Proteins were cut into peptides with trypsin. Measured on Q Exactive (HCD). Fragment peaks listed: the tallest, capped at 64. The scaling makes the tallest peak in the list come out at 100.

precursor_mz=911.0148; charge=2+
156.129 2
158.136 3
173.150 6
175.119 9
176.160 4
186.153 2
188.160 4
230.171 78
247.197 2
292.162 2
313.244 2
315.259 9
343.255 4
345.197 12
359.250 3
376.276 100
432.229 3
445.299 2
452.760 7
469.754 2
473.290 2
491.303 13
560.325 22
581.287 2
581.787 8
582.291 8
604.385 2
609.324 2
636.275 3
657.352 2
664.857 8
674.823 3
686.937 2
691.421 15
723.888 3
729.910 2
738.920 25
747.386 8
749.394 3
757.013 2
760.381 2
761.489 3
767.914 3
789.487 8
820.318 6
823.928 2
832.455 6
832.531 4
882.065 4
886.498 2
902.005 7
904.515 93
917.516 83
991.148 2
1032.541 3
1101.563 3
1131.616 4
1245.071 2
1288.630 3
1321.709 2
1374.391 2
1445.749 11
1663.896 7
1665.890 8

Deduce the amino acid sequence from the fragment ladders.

The precursor ion (m/z 911.0148, charge 2+) has a neutral mass of 1820.015 Da.

y ladder (C-terminus first), start = water + proton (19.018):
y1 376.276: +357.258 = K(+229.16)
y2 491.303: +115.027 = D
y3 604.385: +113.082 = L/I
y4 691.421: +87.036 = S
y6 917.516: +226.095 = maybe E + P; order not shown
y7 1032.541: +115.025 = D
From the last y ion to the intact peptide (MH+): 788.48 = a stretch that the mass alone does not identify

b series | from N-terminus | start H+ (1.007):
b1 345.197: +344.190 = D with the terminal +229.16
b2 432.229: +87.032 = S
b3 789.487: +357.258 = K(+229.16)
b4 904.515: +115.028 = D
b(n) 1445.749: +541.234 = a stretch that the mass alone does not identify
End of the b ladder to MH+ - H2O: 357.26 = K(+229.16)

Putting the steps together: (tmt)-DSK(tmt)D<226.095>SLDK(tmt). This is not a full sequence. L stands for leucine or isoleucine, which have the same mass.

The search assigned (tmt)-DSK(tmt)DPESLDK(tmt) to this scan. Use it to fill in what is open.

226.095: PE, 226.095 by calculation
Total: 1820.014 Da calculated, 1820.015 Da from the precursor.

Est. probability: 99%
Assignments: 230.171 -> intact tag; 345.197 -> b1; 359.250 -> y1-NH3; 376.276 -> y1; 432.229 -> b2; 445.299 -> int. SK(tmt); 473.290 -> y2-H2O; 491.303 -> y2; 560.325 -> int. SK(tmt)D; 604.385 -> y3; 609.324 -> b7++; 657.352 -> b8-NH3++; 691.421 -> y4; 729.910 -> y9-H2O++; 738.920 -> y9++; 761.489 -> a3; 789.487 -> b3; 886.498 -> b4-H2O; 902.005 -> prec-H2O++; 904.515 -> b4; 917.516 -> y6; 1032.541 -> y7; 1445.749 -> b9